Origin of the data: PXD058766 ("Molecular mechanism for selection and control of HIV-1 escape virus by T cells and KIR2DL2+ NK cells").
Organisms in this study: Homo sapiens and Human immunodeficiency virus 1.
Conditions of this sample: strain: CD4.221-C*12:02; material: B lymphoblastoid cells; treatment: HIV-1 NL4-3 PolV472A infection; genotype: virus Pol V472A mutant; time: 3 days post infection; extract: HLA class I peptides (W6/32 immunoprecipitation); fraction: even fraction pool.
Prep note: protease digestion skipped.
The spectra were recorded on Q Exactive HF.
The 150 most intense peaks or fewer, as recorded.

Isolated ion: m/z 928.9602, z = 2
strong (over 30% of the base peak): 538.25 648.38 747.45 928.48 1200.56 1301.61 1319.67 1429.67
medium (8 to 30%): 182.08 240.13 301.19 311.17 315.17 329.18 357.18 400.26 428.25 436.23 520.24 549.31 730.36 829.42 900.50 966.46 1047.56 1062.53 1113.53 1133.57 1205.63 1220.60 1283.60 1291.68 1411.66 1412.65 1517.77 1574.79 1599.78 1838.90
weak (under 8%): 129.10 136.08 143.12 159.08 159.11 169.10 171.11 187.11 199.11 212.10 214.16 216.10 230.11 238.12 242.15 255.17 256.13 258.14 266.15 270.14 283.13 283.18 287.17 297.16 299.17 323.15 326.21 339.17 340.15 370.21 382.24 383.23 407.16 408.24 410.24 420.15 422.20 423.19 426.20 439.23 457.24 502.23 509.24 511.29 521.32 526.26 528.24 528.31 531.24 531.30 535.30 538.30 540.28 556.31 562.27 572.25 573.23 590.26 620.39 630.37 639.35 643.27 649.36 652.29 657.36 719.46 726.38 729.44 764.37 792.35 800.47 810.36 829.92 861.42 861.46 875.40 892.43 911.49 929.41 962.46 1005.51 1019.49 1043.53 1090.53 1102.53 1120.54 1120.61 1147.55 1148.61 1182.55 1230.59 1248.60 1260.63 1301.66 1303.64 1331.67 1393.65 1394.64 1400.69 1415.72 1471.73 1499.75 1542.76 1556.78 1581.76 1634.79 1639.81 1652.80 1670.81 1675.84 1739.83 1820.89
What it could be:
  VSAGIQTSFRTGNPTGTY, 99%
PTMs: none
Explained intensity: 65%
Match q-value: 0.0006
From protein: Probable ATP-dependent RNA helicase DDX5 (DDX5, P17844)
Protein positions: 550-567
Ion assignments: {"136.08": "imm. Y", "143.12": "GI-CO internal", "159.08": "SA internal", "159.11": "a2+", "169.10": "b2-H2O+", "171.11": "GI internal", "182.08": "y1+", "187.11": "b2+", "199.11": "PT internal", "212.10": "NP internal", "214.16": "IQ-CO internal", "216.10": "SAG internal", "230.11": "QT internal", "238.12": "PTG-H2O internal", "240.13": "b3-H2O+", "242.15": "IQ internal", "256.13": "PTG internal", "258.14": "b3+", "283.13": "y2+", "287.17": "a4+", "297.16": "b4-H2O+", "299.17": "GIQ internal", "315.17": "b4+", "329.18": "SAGI internal", "340.15": "y3+", "357.18": "PTGT internal", "370.21": "AGIQ internal", "400.26": "a5+", "410.24": "b5-H2O+", "423.19": "y4-H2O+", "428.25": "b5+", "520.24": "y5-H2O+", "528.31": "a6+", "538.25": "y5+", "538.30": "b6-H2O+", "556.31": "b6+", "639.35": "b7-H2O+", "652.29": "y6+", "657.36": "b7+", "726.38": "b8-H2O+", "792.35": "y8-H2O+", "810.36": "y8+", "829.42": "b17-H2O++", "829.92": "b17-H2O++ 13C", "966.46": "y9+", "1047.56": "b10+", "1113.53": "y10+", "1120.61": "a11+", "1148.61": "b11+", "1182.55": "y11-H2O+", "1200.56": "y11+", "1205.63": "b12+", "1283.60": "y12-H2O+", "1291.68": "a13+", "1301.61": "y12+", "1301.66": "b13-H2O+", "1319.67": "b13+", "1411.66": "y13-H2O+", "1412.65": "y13-NH3+", "1429.67": "y13+", "1499.75": "b15-H2O+", "1517.77": "b15+", "1542.76": "y14+", "1556.78": "b16-H2O+", "1574.79": "b16+", "1581.76": "y15-H2O+", "1599.78": "y15+", "1652.80": "y16-H2O+", "1670.81": "y16+", "1675.84": "b17+", "1739.83": "y17-H2O+"}